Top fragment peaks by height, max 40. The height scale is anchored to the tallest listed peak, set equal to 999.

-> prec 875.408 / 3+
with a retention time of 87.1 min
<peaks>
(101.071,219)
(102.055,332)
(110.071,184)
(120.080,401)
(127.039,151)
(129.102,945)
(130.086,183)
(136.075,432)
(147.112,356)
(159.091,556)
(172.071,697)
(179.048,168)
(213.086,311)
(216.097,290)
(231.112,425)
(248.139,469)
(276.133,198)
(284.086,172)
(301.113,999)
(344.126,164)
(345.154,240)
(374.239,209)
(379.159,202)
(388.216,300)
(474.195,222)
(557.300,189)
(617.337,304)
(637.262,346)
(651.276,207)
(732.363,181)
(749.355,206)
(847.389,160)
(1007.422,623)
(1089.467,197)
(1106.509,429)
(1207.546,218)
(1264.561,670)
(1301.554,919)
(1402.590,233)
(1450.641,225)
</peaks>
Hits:
#1 QFSQYIKNNVTPDMMEEMYKK (0.90)
Monoisotopic mass: 2623.2121 Da; Matched intensity: 50%; Protein match: Large ribosomal subunit protein uL18 (Rpl5, P47962); Order not fixed by the main ion series: Q1-F2, S3-V10, P12-D13, M14-K20
Annotation:
<peaks>
(101.071,219) "a1"
(102.055,332) "E immonium"
(110.071,184) "n/a"
(120.080,401) "F immonium"
(127.039,151) "n/a"
(129.102,945) "y1-H2O"
(130.086,183) "y1-NH3"
(136.075,432) "Y immonium"
(147.112,356) "y1"
(159.091,556) "n/a"
(172.071,697) "n/a"
(179.048,168) "n/a"
(213.086,311) "n/a"
(216.097,290) "n/a"
(231.112,425) "n/a"
(248.139,469) "a2"
(276.133,198) "b2"
(284.086,172) "n/a"
(301.113,999) "n/a"
(344.126,164) "PDM internal"
(345.154,240) "b3-H2O"
(374.239,209) "n/a"
(379.159,202) "SQY internal"
(388.216,300) "n/a"
(474.195,222) "b4-NH3"
(557.300,189) "n/a"
(617.337,304) "n/a"
(637.262,346) "b5-NH3"
(651.276,207) "y10^2"
(732.363,181) "n/a"
(749.355,206) "b6-H2O"
(847.389,160) "n/a"
(1007.422,623) "n/a"
(1089.467,197) "y8"
(1106.509,429) "b9-NH3"
(1207.546,218) "n/a"
(1264.561,670) "n/a"
(1301.554,919) "y10"
(1402.590,233) "y11"
(1450.641,225) "n/a"
</peaks>

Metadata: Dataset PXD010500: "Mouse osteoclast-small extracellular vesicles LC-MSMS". Species of origin: Mus musculus. Recorded for this sample: strain: RAW264.7; material: small extracellular vesicles from maturing osteoclasts; treatment: RANKL 100 ng/mL and M-CSF 10 ng/mL; medium: alpha-MEM with 10% FBS; extract: 100,000 g pellet, tryptic digest. Enzymatic digestion was performed using trypsin. Instrument of acquisition: Q Exactive.